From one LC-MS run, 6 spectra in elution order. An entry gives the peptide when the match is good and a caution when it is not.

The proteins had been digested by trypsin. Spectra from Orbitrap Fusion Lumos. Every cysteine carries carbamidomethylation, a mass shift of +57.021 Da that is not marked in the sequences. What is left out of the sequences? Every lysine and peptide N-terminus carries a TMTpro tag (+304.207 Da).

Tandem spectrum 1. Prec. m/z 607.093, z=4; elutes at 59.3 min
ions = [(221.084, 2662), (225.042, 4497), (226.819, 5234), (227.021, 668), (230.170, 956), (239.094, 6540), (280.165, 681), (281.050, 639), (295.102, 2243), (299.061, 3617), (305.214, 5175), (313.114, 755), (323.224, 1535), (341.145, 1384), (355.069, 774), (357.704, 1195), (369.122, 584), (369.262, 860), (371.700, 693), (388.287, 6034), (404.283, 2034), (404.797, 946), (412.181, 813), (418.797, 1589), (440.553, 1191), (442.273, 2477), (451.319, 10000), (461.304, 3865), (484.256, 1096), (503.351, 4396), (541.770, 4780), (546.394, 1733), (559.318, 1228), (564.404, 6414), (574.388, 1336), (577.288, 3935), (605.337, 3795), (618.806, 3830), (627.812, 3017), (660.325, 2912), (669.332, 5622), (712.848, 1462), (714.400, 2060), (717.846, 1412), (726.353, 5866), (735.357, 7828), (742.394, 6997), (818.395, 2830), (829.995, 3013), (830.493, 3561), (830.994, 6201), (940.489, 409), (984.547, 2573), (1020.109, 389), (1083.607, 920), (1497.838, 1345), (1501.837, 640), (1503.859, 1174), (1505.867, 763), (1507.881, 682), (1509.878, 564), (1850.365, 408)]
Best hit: none found

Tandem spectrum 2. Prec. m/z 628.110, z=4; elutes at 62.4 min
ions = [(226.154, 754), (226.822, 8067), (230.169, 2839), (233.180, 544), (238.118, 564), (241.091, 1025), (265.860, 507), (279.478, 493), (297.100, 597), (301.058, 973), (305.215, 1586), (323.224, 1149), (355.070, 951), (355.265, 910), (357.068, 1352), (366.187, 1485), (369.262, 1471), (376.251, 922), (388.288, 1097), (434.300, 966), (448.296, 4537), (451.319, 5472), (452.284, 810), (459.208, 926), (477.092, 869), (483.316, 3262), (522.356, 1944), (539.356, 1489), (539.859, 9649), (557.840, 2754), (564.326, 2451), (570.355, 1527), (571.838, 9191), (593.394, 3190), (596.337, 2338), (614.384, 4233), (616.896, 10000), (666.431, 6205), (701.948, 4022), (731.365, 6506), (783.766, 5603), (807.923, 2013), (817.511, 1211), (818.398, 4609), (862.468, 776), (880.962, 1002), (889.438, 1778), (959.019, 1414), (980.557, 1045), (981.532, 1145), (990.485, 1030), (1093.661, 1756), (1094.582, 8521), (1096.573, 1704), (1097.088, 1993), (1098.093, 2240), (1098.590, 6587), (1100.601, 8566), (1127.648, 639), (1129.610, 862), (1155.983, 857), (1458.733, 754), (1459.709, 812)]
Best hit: KGTPFAAQVAAEDAAK with a sodium ion in place of a proton (+21.982 Da); the site is not settled 40%; alternatively other 60%
Peak annotations: 451.319 is y1, 448.296 is b3++, 593.394 is y3, 807.923 is y13++, 522.356 is y2, 305.215 is whole tag, 570.355 is b5++, 369.262 is b1++, 959.019 is b13++

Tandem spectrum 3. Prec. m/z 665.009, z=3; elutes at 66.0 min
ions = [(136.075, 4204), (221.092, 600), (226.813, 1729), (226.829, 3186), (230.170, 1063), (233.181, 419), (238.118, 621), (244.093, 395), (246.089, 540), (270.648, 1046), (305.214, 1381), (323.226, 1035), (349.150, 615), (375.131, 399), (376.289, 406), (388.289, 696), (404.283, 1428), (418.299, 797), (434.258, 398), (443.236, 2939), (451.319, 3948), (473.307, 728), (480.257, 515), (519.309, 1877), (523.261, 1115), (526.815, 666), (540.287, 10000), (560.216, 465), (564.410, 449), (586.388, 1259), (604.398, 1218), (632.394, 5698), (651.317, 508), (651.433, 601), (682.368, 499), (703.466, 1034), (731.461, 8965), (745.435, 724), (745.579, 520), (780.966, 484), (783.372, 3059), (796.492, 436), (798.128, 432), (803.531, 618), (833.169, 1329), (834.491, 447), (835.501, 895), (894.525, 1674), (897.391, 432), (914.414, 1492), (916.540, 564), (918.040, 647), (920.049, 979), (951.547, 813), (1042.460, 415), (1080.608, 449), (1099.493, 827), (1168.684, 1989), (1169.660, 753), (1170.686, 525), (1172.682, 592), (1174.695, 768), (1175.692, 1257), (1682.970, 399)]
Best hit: VS[Formyl]LVYGQMNEPPGNR 90%
Molecular formula: C80[13C]7H138N22[15N]2O27S; Residues whose order the peaks leave open: N9-E10, P12-R15
Peak annotations: 540.287 is y5, 731.461 is b4, 632.394 is b3, 136.075 is immonium Y, 783.372 is y7, 443.236 is y4, 519.309 is b2, 894.525 is b5, 914.414 is y8, 404.283 is b1, 305.214 is whole tag, 604.398 is a3, 523.261 is y5-NH3, 270.648 is y5++, 703.466 is a4, 1099.493 is y10, 951.547 is b6, 349.150 is YGQ internal, 221.092 is YG internal, 246.089 is MN internal, 651.317 is y6-H2O, 897.391 is y8-NH3, 376.289 is a1, 375.131 is MNE internal, 244.093 is NE internal

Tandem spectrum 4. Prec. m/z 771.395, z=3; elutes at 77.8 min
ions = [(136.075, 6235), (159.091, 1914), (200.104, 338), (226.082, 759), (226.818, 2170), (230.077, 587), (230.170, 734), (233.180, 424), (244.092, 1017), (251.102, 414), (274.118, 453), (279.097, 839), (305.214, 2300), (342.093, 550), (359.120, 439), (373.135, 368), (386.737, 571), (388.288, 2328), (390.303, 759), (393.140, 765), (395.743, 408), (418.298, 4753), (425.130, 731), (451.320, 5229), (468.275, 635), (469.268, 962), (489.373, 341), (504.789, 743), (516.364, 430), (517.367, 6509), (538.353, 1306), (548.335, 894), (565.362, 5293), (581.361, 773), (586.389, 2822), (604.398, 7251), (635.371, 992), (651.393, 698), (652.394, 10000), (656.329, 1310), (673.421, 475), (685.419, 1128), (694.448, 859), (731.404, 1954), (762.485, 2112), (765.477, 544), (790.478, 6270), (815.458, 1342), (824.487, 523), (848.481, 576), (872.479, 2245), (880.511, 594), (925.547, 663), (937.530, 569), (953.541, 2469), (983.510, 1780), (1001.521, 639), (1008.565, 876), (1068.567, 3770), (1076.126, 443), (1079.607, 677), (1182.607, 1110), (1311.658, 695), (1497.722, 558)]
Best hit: LVSWYDNET[Formyl]GYSNK 90%
Molecular formula: C92[13C]14H156N20[15N]4O33; Residues whose order the peaks leave open: none
Peak annotations: 652.394 is y3, 604.398 is b3, 517.367 is b2, 790.478 is b4, 136.075 is immonium Y, 565.362 is y2, 451.320 is y1, 418.298 is b1, 1068.567 is b6, 586.389 is b3-H2O, 953.541 is b5, 305.214 is whole tag, 872.479 is y5, 762.485 is a4, 159.091 is immonium W, 983.510 is y6-H2O, 815.458 is y4, 1182.607 is b7, 244.092 is NE internal, 635.371 is y3-NH3, 548.335 is y2-NH3, 279.097 is YD internal, 393.140 is YDN internal, 226.082 is NE-H2O internal, 390.303 is a1, 1311.658 is b8, 925.547 is a5, 1001.521 is y6, 230.077 is DN internal, 1497.722 is b10, 274.118 is SW internal, 359.120 is DNE internal, 251.102 is YS internal, 373.135 is NET[Formyl] internal, 489.373 is a2

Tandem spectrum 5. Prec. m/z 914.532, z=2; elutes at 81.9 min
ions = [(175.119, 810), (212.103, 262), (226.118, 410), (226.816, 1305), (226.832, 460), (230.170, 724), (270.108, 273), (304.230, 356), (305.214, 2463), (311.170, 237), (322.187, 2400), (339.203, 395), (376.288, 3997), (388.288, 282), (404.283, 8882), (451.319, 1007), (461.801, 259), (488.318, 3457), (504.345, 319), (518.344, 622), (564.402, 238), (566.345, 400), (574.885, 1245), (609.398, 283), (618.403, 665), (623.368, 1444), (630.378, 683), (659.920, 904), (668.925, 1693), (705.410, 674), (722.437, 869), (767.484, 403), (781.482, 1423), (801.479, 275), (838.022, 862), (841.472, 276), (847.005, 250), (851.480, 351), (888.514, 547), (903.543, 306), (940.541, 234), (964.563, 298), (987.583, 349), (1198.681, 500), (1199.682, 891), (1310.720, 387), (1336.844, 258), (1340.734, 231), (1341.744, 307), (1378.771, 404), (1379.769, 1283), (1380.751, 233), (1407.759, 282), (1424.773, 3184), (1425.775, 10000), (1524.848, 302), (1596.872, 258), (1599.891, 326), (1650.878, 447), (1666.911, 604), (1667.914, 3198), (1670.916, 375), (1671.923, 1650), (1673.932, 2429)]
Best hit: VPT[Formyl]PNVSVVDLTVR 90%
Molecular formula: C75[13C]7H139N19[15N]2O25; Residues whose order the peaks leave open: P2-T3, P4-N5, V8-D10, L11-V13
Peak annotations: 404.283 is b1, 376.288 is a1, 488.318 is y4, 1424.773 is y13, 305.214 is whole tag, 175.119 is y1, 630.378 is b3, 888.514 is y8, 1198.681 is y11, 987.583 is y9, 1341.744 is b10 13C, 841.472 is b5, 801.479 is y7, 311.170 is PNV internal, 940.541 is b6, 1340.734 is b10

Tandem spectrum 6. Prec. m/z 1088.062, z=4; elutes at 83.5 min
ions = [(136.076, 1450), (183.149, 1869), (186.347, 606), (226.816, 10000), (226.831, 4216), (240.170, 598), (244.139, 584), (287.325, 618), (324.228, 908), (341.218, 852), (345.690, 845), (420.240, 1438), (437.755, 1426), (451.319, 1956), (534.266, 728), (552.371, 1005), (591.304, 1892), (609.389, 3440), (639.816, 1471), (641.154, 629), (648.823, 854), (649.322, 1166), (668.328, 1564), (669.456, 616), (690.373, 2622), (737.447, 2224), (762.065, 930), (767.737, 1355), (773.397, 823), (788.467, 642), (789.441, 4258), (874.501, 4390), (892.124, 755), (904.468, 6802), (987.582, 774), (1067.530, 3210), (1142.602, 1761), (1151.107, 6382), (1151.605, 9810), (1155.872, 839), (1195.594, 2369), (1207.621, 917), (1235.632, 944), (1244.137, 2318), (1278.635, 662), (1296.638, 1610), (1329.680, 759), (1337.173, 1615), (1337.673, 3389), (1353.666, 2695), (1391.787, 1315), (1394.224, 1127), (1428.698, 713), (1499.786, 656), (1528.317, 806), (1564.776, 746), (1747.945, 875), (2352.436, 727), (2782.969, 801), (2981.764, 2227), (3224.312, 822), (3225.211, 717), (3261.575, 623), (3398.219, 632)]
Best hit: N[Deamidated]GNVVDYQTGPIIWGEPGTNGQHAFYQLIHQGTK 98%
Molecular formula: C184[13C]14H296N48[15N]4O58; Residues whose order the peaks leave open: G2-N3, P11-I13, G15-E16, P17-F25, Y26-L28
Peak annotations: 1151.605 is y18++ 13C, 904.468 is b6, 1151.107 is y18++, 874.501 is y5, 789.441 is b5, 609.389 is y3, 1337.673 is y21++ 13C, 1067.530 is b7, 1353.666 is b10, 690.373 is b4, 1195.594 is b8, 1244.137 is y20++, 737.447 is y4, 451.319 is y1, 591.304 is b3, 1142.602 is y18-NH3++, 1337.173 is y21++, 1296.638 is b9, 136.076 is immonium Y, 420.240 is b1, 437.755 is y5++, 767.737 is y18+++, 1391.787 is y9, 552.371 is y2, 1235.632 is y20-NH3++, 324.228 is PII internal, 987.582 is y6, 1278.635 is b9-H2O